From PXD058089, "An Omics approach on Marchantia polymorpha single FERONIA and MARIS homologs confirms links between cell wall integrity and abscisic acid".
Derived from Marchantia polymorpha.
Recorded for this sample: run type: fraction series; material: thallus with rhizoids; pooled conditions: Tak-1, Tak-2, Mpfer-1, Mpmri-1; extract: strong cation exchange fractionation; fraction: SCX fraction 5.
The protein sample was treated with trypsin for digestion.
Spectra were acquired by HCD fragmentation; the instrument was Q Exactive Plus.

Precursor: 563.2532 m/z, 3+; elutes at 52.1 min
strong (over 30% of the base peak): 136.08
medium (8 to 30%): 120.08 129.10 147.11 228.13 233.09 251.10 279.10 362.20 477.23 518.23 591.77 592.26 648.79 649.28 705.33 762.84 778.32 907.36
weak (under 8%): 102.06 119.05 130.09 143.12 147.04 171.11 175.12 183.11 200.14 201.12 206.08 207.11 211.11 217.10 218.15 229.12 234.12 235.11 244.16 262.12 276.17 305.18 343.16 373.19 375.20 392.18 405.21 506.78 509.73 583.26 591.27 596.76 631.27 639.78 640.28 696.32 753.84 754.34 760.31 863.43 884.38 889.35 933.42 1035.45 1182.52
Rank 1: YDLNFKEEGN[Deamidated]DGSAK
Conf.: 98%
Modifications: deamidation on N10; Elemental formula: C72H106N18O29; Theoretical neutral mass: 1686.7373 Da; Explained intensity: 87%; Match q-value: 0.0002; Stretches of unproven order: none
Fragment annotation: Imm-E (102.06), Imm-F (120.08), y(1)-18 (129.10), y(1)-17 (130.09), Imm-Y (136.08), y(1) (147.11), y(2)-18 (200.14), y(2)-17 (201.12), y(2) (218.15), internal LN (228.13), internal DL (229.12), internal NF-28 (234.12), a(2) (251.10), internal NF (262.12), internal FK (276.17), b(2) (279.10), y(3) (305.18), internal DLN (343.16), y(4) (362.20), internal LNF (375.20), b(3) (392.18), internal FKE (405.21), y(5) (477.23), y(10)^2+ (518.23), y(11)^2+ (591.77), y(6) (592.26), y(7)-18 (631.27), y(12)-18^2+ (639.78), y(12)-17^2+ (640.28), y(12)^2+ (648.79), y(7) (649.28), y(13)-18^2+ (696.32), y(13)^2+ (705.33), y(14)-18^2+ (753.84), y(14)-17^2+ (754.34), y(8)-18 (760.31), y(14)^2+ (762.84), y(8) (778.32), y(9)-18 (889.35), y(9) (907.36), y(10) (1035.45), y(11) (1182.52)